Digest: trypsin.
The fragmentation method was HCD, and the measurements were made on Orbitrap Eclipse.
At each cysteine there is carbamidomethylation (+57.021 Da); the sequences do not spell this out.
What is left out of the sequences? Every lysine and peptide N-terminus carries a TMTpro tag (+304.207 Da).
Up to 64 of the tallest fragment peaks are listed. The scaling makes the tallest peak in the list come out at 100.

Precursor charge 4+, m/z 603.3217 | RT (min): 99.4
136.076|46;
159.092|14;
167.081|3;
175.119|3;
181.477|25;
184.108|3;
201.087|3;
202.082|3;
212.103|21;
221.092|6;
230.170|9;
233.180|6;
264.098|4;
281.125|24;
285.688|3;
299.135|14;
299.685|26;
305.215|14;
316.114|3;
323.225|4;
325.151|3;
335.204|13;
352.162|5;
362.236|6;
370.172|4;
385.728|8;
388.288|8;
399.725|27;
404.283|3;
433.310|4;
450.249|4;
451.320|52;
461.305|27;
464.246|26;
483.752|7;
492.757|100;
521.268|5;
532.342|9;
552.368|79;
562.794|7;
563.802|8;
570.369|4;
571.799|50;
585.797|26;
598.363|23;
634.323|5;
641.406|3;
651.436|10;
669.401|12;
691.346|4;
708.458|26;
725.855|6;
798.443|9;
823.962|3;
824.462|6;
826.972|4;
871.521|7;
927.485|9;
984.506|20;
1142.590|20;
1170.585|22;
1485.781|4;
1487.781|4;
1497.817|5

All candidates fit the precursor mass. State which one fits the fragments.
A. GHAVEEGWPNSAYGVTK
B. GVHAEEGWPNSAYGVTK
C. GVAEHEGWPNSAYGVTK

B, peptide GVHAEEGWPNSAYGVTK. Matched fragment ions of the b and y series: 18 for A, 21 for B and 18 for C.

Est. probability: 0.99
Peak identities: 451.320: y1, 552.368: y2, 651.436: y3, 708.458: y4, 871.521: y5, 362.236: b1, 461.305: b2, 598.363: b3, 299.685: b3^2+, 669.401: b4, 335.204: b4^2+, 798.443: b5, 399.725: b5^2+, 927.485: b6, 464.246: b6^2+, 984.506: b7, 492.757: b7^2+, 1170.585: b8, 585.797: b8^2+, 634.323: b9^2+, 691.346: b10^2+, 563.802: y8-17^2+, 483.752: b7-18^2+, 725.855: b11-18^2+, 433.310: a2, 570.369: a3, 641.406: a4, 1142.590: a8, 184.108: int. PN-28, 201.087: int. AE, 202.082: int. NS, 212.103: int. PN, 221.092: int. YG, 281.125: int. PNS-18, 299.135: int. PNS, 316.114: int. EEG, 370.172: int. PNSA, 136.076: imm. Y, 159.092: imm. W, 305.215: cleaved tag